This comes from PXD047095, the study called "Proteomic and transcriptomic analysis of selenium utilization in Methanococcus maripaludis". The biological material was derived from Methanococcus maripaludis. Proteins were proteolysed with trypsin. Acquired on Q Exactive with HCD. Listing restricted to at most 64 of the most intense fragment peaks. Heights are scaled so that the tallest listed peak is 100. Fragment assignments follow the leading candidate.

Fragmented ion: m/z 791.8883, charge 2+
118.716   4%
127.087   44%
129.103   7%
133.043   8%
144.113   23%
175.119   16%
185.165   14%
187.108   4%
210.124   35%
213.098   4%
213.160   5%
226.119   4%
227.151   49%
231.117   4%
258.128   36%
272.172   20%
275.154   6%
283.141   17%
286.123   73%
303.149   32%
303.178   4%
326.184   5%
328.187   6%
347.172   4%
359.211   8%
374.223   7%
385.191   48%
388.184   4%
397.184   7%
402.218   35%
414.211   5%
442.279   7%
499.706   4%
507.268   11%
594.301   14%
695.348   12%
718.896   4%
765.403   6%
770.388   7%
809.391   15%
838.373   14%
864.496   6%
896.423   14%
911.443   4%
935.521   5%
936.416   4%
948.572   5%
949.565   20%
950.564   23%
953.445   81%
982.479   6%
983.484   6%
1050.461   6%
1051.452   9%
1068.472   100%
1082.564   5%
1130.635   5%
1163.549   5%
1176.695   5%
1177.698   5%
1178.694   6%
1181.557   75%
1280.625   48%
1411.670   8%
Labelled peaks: 175.119 [y1 +R] | 303.178 [y2 +Q] | 507.268 [y4 +GF] | 594.301 [y5 +S] | 695.348 [y6 +T] | 809.391 [y7 +N] | 896.423 [y8 +S] | 953.445 [y9 +G] | 1068.472 [y10 +D] | 1181.557 [y11 +I] | 1280.625 [y12 +V] | 1411.670 [y13 +M] | 303.149 [b2 +K(carb)M] | 402.218 [b3 +V] | 936.416 [y9-NH3] | 1050.461 [y10-H2O] | 1051.452 [y10-NH3] | 1163.549 [y11-H2O] | 286.123 [b2-NH3] | 385.191 [b3-NH3] | 144.113 [a1] | 275.154 [a2] | 374.223 [a3] | 185.165 [VI-CO internal] | 213.160 [VI internal] | 231.117 [MV internal] | 328.187 [VID internal]
Proposed peptides:
#1 K(carb)MVIDGSNTSGFQR - 90%
Elemental formula: C65H107N21O23S | Matched intensity: 63% | From protein: Glutamyl-tRNA(Gln) amidotransferase subunit E (gatE, Q6LXT2) | Position in protein: 121-134 | Protein's organism: Methanococcus maripaludis